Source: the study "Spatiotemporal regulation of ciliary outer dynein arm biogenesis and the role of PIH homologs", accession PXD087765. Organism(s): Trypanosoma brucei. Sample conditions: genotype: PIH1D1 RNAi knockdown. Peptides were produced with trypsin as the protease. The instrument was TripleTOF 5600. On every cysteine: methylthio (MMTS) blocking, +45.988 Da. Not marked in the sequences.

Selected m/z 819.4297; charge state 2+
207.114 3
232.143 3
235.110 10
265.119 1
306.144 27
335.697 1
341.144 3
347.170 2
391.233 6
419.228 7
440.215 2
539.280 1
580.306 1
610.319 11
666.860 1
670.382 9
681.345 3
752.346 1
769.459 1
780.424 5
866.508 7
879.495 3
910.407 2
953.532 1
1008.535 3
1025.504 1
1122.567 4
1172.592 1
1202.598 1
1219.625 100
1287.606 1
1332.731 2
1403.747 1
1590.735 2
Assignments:
ion	m/z
a2	207.114
b2	235.110
TY internal	265.119
b3	306.144
PNE internal	341.144
a4	391.233
b4	419.228
PNEV internal	440.215
PNEVV internal	539.280
y4	580.306
y10++	610.319
y11++	666.860
y5	681.345
y6	780.424
y7	879.495
y8	1008.535
y9	1122.567
y10-NH3	1202.598
y10	1219.625
y11	1332.731
y12	1403.747
Potential peptides:
- SFAIPNEVVTYLER, 99%
Elemental formula: C75H116N18O23 | Calculated monoisotopic mass: 1636.8461 Da | Precursor error: -0.7 ppm | Cleavages seen: 9 of 13 | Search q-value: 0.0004 | Organism: Trypanosoma brucei | Precursor neutral mass: 1636.845 Da | Residues the ladder does not order: S1-F2, Y11-R14